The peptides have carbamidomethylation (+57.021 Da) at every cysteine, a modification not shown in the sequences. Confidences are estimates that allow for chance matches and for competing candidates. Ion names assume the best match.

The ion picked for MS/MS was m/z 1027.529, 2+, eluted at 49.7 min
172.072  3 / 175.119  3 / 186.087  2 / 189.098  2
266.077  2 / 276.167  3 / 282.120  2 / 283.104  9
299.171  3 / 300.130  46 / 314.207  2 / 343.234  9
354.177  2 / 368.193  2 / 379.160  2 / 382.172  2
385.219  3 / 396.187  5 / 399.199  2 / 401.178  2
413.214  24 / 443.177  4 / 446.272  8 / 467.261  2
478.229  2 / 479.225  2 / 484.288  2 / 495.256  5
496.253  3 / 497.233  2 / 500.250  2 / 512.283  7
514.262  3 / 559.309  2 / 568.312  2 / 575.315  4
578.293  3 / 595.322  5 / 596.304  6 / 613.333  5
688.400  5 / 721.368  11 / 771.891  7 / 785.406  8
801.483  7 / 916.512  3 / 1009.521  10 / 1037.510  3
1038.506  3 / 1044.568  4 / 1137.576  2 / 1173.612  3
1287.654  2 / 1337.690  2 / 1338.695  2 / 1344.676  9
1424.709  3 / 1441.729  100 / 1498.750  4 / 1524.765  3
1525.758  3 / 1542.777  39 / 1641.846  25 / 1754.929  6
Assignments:
y1	175.119
y2	276.167
y4	446.272
y5	575.315
y6	688.400
y7	801.483
y8	916.512
y9	1044.568
y10	1173.612
y11	1287.654
y12	1344.676
y13	1441.729
y13^2+	721.368
y14	1542.777
y14^2+	771.891
y15	1641.846
y16	1754.929
b2	172.072
b3	300.130
b4	413.214
b5	512.283
b6	613.333
y13-NH3	1424.709
y14-H2O	1524.765
y14-NH3	1525.758
b3-H2O	282.120
b3-NH3	283.104
b4-NH3	396.187
b5-NH3	495.256
b6-H2O	595.322
b6-NH3	596.304
a4	385.219
a5	484.288
int. GQ	186.087
int. GQI	299.171
int. IVT	314.207
Possible identities:
  NGQIVTPGNEQDILEGITR [0.99]
Modified residues: none | Calculated mass: 2053.0440 Da | Protein match: Probable branched-chain-amino-acid aminotransferase (ilvE, P54691) | Protein positions: 201-219 | Species: Synechocystis sp.

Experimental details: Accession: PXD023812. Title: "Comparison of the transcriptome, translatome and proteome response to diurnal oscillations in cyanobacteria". Sample source (organism): Synechocystis sp. PCC 6803 substr. GT-I. Sample conditions: strain: PCC 6803 substrain GT-I; material: cells; medium: BG-11; setting: turbidostat photobioreactor, artificial day-night light regime, 7% CO2. Protease used: trypsin. Recorded with HCD fragmentation (instrument: Q Exactive HF).